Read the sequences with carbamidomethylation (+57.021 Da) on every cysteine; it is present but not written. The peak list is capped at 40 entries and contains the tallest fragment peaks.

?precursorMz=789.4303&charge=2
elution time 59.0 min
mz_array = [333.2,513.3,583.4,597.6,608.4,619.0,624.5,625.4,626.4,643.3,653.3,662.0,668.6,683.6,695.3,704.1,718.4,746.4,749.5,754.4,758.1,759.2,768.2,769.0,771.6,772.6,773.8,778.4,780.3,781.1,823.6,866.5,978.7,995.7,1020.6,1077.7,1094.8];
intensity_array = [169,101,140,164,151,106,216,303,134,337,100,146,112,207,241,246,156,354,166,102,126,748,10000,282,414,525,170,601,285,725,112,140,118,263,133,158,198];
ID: [+43.0058]-VLEAAVEKAYKGEK
Match confidence: 0.30
Not ruled out: VLEAAVEK[+43.0058]AYKGEK (0.05)
Explained peaks under the best match: 624.5 y_5 | 695.3 y_6 | 780.3 parent-H2O 2+

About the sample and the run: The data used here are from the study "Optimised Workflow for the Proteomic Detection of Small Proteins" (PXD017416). Sample source (organism): Bacillus subtilis subsp. subtilis str. 168. The sample: strain: 168 trp+; material: cells; extract: Lys-C digest; method: LTQ Orbitrap Elite, CID. Precursor fragmentation: CID. Fragments were measured at unit resolution, so match them within 0.5 m/z.